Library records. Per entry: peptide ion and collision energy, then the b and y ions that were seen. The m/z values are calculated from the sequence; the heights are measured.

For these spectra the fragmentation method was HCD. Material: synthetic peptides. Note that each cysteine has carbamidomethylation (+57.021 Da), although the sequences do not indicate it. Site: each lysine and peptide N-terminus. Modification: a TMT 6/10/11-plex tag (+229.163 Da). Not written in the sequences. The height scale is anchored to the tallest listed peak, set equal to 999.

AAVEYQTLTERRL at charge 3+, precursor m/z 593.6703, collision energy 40
222.656	260 (y3++)
288.203	80 (y2)
301.207	110 (b1)
337.701	30 (y5++)
372.244	360 (b2)
394.243	20 (y6++)
444.304	50 (y3)
444.767	20 (y7++)
471.313	480 (b3)
508.796	10 (y8++)
590.328	100 (y9++)
600.355	999 (b4)
654.849	20 (y10++)
674.394	30 (y5)
704.383	20 (y11++)
739.902	40 (y12++)
746.404	50 (b11++)
763.419	200 (b5)
787.478	20 (y6)
888.526	20 (y7)
891.477	60 (b6)
992.525	30 (b7)
1016.585	10 (y8)

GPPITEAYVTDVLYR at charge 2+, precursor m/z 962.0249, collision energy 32
175.119	360 (y1)
287.192	589 (b1)
338.182	70 (y2)
384.244	150 (b2)
451.266	70 (y3)
550.335	999 (y4)
594.381	260 (b4)
665.362	40 (y5)
695.429	130 (b5)
766.409	110 (y6)
770.406	40 (y13++)
818.933	979 (y14++)
824.472	220 (b6)
865.478	110 (y7)
895.509	270 (b7)
1028.541	130 (y8)
1058.572	220 (b8)
1099.578	220 (y9)
1157.640	160 (b9)
1228.621	140 (y10)
1258.688	50 (b10)
1329.668	270 (y11)
1373.715	549 (b11)
1442.753	50 (y12)
1472.783	110 (b12)
1539.805	180 (y13)
1585.867	70 (b13)
1636.858	260 (y14)
1748.931	70 (b14)

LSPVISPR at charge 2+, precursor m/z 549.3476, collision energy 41
175.119	290 (y1)
272.172	300 (y2)
343.254	480 (b1)
359.204	130 (y3)
430.286	659 (b2)
472.288	90 (y4)
527.339	80 (b3)
571.356	40 (y5)
626.407	999 (b4)
668.409	400 (y6)
739.492	340 (b5)
755.441	480 (y7)
826.524	170 (b6)

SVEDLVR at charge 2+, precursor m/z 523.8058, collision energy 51
175.119	979 (y1)
274.187	80 (y2)
317.202	340 (b1)
387.271	380 (y3)
416.271	270 (b2)
502.298	70 (y4)
545.313	290 (b3)
631.341	20 (y5)
660.340	999 (b4)
730.409	20 (y6)
773.424	20 (b5)

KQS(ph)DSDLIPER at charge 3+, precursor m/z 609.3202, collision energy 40
175.119	999 (y1)
294.218	150 (b1++)
304.162	30 (y2)
358.247	120 (b2++)
401.214	460 (y3)
499.260	60 (b4++)
514.298	80 (y4)
587.428	30 (b1)
600.289	170 (b6++)
627.382	579 (y5)
656.831	50 (b7++)
742.409	100 (y6)
829.441	260 (y7)
944.468	130 (y8)

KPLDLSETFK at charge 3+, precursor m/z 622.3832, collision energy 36
294.218	180 (b1++)
342.744	20 (b2++)
376.276	180 (y1)
399.286	60 (b3++)
456.800	999 (b4++)
513.342	130 (b5++)
523.344	170 (y2)
556.858	130 (b6++)
587.428	170 (b1)
621.379	150 (b7++)
624.392	210 (y3)
639.861	20 (y9++)
671.903	90 (b8++)
745.437	20 (b9++)
753.434	100 (y4)
840.466	190 (y5)
912.592	70 (b4)
953.551	220 (y6)
1025.676	20 (b5)
1068.578	60 (y7)
1112.708	20 (b6)
1181.661	10 (y8)
1241.751	20 (b7)
1278.714	150 (y9)
1342.798	10 (b8)

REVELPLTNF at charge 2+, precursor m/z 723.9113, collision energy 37
166.086	70 (y1)
280.129	100 (y2)
381.177	40 (y3)
386.271	50 (b1)
428.758	350 (b5++)
477.285	999 (b6++)
515.314	50 (b2)
533.827	460 (b7++)
584.350	200 (b8++)
591.314	80 (y5)
614.382	40 (b3)
641.372	160 (b9++)
743.425	659 (b4)
856.509	529 (b5)
953.562	60 (b6)
1066.646	210 (b7)
1167.693	80 (b8)
1281.736	30 (b9)